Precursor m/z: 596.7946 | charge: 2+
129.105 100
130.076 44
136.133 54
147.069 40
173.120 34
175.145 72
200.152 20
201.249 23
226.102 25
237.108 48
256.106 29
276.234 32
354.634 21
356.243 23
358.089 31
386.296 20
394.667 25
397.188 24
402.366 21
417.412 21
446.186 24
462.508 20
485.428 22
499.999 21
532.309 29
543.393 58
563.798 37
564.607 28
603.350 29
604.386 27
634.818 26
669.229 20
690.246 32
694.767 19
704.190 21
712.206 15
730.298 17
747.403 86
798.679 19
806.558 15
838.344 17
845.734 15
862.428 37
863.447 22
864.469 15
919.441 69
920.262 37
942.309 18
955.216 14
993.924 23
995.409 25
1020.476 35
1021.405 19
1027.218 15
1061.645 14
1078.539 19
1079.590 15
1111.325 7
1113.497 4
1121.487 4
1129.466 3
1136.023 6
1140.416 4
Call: ATTGDGSSILDR (high)
PTMs: none | Monoisotopic mass: 1191.5731 Da | Precursor mass error: +1.3 ppm | Matched intensity: 16% | Bond coverage: 5 of 11
Ion assignments: 446.186 [b5+] | 603.350 [y5+] | 747.403 [y7+] | 862.428 [y8+] | 919.441 [y9+] | 1020.476 [y10+]

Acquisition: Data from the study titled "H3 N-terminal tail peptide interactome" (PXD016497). Sample species: Xenopus laevis. Sample conditions: material: egg extract; extract: biotinylated H3.3 N-terminal tail peptide pull-down, streptavidin beads. The protein sample was treated with trypsin for digestion. Setup: Orbitrap Fusion, HCD.